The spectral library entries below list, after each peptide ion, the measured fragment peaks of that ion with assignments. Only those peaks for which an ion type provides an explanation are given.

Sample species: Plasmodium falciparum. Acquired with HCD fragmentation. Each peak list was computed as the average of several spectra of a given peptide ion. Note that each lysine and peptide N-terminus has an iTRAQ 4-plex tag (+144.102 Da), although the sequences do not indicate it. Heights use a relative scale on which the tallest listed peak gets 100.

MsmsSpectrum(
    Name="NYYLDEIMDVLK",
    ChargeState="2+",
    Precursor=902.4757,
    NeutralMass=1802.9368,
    mz_array=np.array([136.076,145.108,231.158,245.077,259.152,291.215,358.161,394.221,404.299,422.216,503.368,557.284,585.279,618.394,698.363,749.435,813.391,862.519,942.432,991.561,1055.518,1106.588,1219.672,1301.586,1382.734,1383.737]),
    intensity_array=np.array([31.6,26.0,9.4,7.5,48.7,100.0,10.4,14.1,70.8,38.8,55.4,36.0,54.6,23.6,26.1,32.4,38.9,17.2,31.2,18.6,13.2,21.2,24.0,12.0,9.2,9.3]),
    label=["imm. Y","cleaved tag","a(1)","internal DE","b(1)","y(1)","internal LDE","a(2)","y(2)","b(2)","y(3)","a(3)","b(3)","y(4)","b(4)","y(5)","b(5)","y(6)","b(6)","y(7)","b(7)","y(8)","y(9)","b(9)","y(10)","y(10)+i"]
)
Certainty: confident

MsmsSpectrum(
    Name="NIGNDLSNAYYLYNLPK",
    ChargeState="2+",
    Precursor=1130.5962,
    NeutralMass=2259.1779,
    mz_array=np.array([136.076,145.109,201.124,228.135,229.119,259.152,291.216,372.236,388.269,488.251,501.353,543.302,658.328,771.413,778.459,972.487,1043.530,1206.594]),
    intensity_array=np.array([31.5,28.3,4.4,4.5,8.5,26.6,55.3,4.8,100.0,4.7,8.2,7.5,28.1,11.5,8.0,9.8,16.1,4.2]),
    label=["imm. Y","cleaved tag","internal LS","internal NL","internal DL","b(1)","y(1)","b(2)","y(2)","internal YNLP","y(3)","b(4)","b(5)","b(6)","y(5)","b(8)","b(9)","b(10)"]
)
Certainty: confident

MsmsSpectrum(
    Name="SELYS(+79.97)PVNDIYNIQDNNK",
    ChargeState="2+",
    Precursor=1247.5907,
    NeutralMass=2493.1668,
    mz_array=np.array([136.076,145.109,200.140,202.083,216.099,228.135,229.094,230.078,232.142,244.094,291.216,343.163,361.186,405.259,446.275,474.271,519.303,634.328,706.357,744.379,745.364,762.390,875.474,989.518,1131.544,1152.580,1265.660]),
    intensity_array=np.array([52.6,30.6,11.0,9.0,10.9,15.8,23.6,19.6,12.6,19.0,100.0,9.9,58.3,31.0,21.1,69.4,47.8,23.5,51.1,10.3,15.7,25.7,10.9,10.2,25.6,22.1,9.8]),
    label=["imm. Y","cleaved tag","internal NI-CO","internal ND-CO","internal QD-CO","internal NI","internal NN","internal ND","b(1)","internal QD","y(1)","internal NDI","b(2)","y(2)","a(3)","b(3)","y(3)","y(4)","b(5)-H3PO4","y(5)-H2O","y(5)-NH3","y(5)","y(6)","y(7)","b(9)-H3PO4","y(8)","y(9)"]
)
Certainty: confident